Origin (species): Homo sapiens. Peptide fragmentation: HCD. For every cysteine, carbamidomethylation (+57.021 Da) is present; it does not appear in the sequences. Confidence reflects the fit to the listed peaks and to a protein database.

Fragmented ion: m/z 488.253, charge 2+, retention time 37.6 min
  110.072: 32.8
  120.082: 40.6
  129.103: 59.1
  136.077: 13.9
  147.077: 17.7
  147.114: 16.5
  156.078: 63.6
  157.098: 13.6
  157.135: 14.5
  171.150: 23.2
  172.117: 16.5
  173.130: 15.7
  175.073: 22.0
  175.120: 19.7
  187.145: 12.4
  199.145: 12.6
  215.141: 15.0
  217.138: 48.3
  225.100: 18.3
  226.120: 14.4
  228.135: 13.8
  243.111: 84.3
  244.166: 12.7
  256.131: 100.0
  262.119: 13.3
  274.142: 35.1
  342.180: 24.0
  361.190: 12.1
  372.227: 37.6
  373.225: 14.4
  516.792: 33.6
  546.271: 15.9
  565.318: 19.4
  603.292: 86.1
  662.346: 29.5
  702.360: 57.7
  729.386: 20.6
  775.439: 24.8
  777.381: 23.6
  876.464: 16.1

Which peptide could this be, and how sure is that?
{"SSVVGGFVSH": "99%"}

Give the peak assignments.
H immonium	110.072
F immonium	120.082
internal VG-CO	129.103
a2	147.077
y1	156.078
internal VG	157.098
internal VV-CO	171.150
b2	175.073
internal VV	199.145
y2-H2O	225.100
y2	243.111
b3-H2O	256.131
internal GGF	262.119
b3	274.142
y3	342.180
internal VGGF	361.190
y5	546.271
y6	603.292
y7	702.360

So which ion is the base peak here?
The identity of the m/z 256.131 peak is b3-H2O: the first 3 residues (SSV), charge 1+ after loss of water.